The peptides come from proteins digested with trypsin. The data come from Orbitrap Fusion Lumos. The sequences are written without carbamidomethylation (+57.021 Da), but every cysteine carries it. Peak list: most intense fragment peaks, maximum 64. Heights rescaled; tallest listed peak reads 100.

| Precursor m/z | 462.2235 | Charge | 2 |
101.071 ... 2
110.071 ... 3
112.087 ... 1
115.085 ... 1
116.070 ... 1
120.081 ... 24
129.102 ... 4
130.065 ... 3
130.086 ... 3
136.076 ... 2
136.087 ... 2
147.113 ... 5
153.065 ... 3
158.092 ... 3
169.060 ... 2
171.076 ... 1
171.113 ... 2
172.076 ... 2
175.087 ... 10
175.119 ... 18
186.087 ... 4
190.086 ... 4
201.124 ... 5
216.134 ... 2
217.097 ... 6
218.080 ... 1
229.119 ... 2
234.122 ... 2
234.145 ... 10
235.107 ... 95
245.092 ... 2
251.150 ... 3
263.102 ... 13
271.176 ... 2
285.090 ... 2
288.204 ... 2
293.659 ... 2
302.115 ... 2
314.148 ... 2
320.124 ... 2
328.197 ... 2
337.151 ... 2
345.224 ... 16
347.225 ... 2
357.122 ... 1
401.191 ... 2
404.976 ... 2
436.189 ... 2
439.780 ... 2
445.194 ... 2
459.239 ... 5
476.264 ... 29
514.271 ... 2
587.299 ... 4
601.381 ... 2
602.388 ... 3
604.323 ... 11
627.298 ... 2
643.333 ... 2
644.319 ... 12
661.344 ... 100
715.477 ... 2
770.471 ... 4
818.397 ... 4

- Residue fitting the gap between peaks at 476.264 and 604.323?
  Subtraction gives 128.059, which matches the residue mass of glutamine (Q) (128.059).

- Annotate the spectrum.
  y1 at 175.119; y2 at 288.204; y3 at 345.224; y4 at 476.264; y5 at 604.323; y6 at 661.344; b2 at 263.102; b3 at 320.124; y1-NH3 at 158.092; y2-NH3 at 271.176; y3-NH3 at 328.197; y4-NH3 at 459.239; y5-NH3 at 587.299; y6-NH3 at 644.319; b2-H2O at 245.092; b3-H2O at 302.115; a2 at 235.107; int. GL at 171.113; int. GQ at 186.087; immonium Q at 101.071; immonium R-NH3 at 112.087; immonium F at 120.081

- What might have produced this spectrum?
    DFGQMGLR: 99%

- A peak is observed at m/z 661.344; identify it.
  m/z: 661.344 | Ion: y6 | Description: the last 6 residues (GQMGLR), charge 1+

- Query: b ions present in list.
  b2 and b3.

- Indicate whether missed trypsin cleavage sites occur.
  The peptide contains none.